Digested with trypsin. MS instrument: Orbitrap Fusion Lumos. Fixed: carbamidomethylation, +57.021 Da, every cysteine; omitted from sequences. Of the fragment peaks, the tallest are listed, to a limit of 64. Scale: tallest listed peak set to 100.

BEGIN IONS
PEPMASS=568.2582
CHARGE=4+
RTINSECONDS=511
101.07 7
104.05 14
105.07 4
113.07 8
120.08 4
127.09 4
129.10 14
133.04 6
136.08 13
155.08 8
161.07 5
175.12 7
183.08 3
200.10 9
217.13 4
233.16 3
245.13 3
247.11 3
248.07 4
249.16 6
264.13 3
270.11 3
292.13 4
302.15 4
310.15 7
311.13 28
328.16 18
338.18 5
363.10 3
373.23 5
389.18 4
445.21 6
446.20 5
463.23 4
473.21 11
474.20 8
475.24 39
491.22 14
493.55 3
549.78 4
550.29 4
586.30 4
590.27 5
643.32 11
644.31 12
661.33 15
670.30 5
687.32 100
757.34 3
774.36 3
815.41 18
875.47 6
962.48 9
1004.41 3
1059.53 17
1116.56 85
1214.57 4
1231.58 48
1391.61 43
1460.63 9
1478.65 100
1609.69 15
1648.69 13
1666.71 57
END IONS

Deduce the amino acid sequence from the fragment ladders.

The precursor is at m/z 568.2582, its charge is 4+, and its neutral mass is 2269.004 Da.

The y-ion series, read from the C-terminus, with a start of 19.018 (water plus a proton):
y1 175.12: +156.10 = R
y2 338.18: +163.06 = Y
y3 475.24: +137.06 = H
y4 590.27: +115.03 = D
y5 687.32: +97.05 = P
y6 815.41: +128.09 = K
y7 962.48: +147.07 = F
y8 1059.53: +97.05 = P
y9 1116.56: +57.03 = G
y10 1231.58: +115.02 = D
y11 1391.61: +160.03 = C(+57.02)
y12 1478.65: +87.04 = S
y13 1609.69: +131.04 = M
y14 1666.71: +57.02 = G
MH+ minus the last y ion: 603.30 = a gap, left open

Beginning at a proton (1.007), read the b ions from the N-terminus:
b2 200.10: +199.09 = perhaps A + Q (order unknown)
b3 328.16: +128.06 = Q
b4 491.22: +163.06 = Y
b6 661.33: +170.11 = perhaps A + V, or G + L/I (order unknown)

From b 491.22, y 1666.71 and the neutral mass: 113.09 = L/I

These steps get as far as [gap 199.09]QYLGMSCDGPFKPDHYR, leaving the gaps open. I and L are not distinguished.

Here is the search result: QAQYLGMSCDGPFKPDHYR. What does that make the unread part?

199.09 = QA (calculated 199.096)
The peptide's calculated mass is 2269.004 Da.

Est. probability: 99%
Marked peaks: 175.12 = y1, 338.18 = y2, 475.24 = y3, 590.27 = y4, 687.32 = y5, 815.41 = y6, 962.48 = y7, 1059.53 = y8, 1116.56 = y9, 1231.58 = y10, 1391.61 = y11, 1478.65 = y12, 493.55 = y12+++, 1609.69 = y13, 1666.71 = y14, 200.10 = b2, 328.16 = b3, 491.22 = b4, 661.33 = b6, 549.78 = y9-H2O++, 1214.57 = y10-NH3, 1460.63 = y12-H2O, 1648.69 = y14-H2O, 183.08 = b2-NH3, 310.15 = b3-H2O, 311.13 = b3-NH3, 473.21 = b4-H2O, 474.20 = b4-NH3, 586.30 = b5-H2O, 643.32 = b6-H2O, 644.31 = b6-NH3, 774.36 = b7-H2O, 101.07 = a1, 463.23 = a4, 757.34 = p+++, 127.09 = int. GP-CO, 155.08 = int. GP, 217.13 = int. PF-CO, 245.13 = int. PF, 248.07 = int. SC, 264.13 = int. QY-CO, 270.11 = int. DGP, 292.13 = int. QY, 302.15 = int. GPF, 363.10 = int. SCD, 389.18 = int. LGMS, 104.05 = imm. M, 120.08 = imm. F, 133.04 = imm. C(cam), 136.08 = imm. Y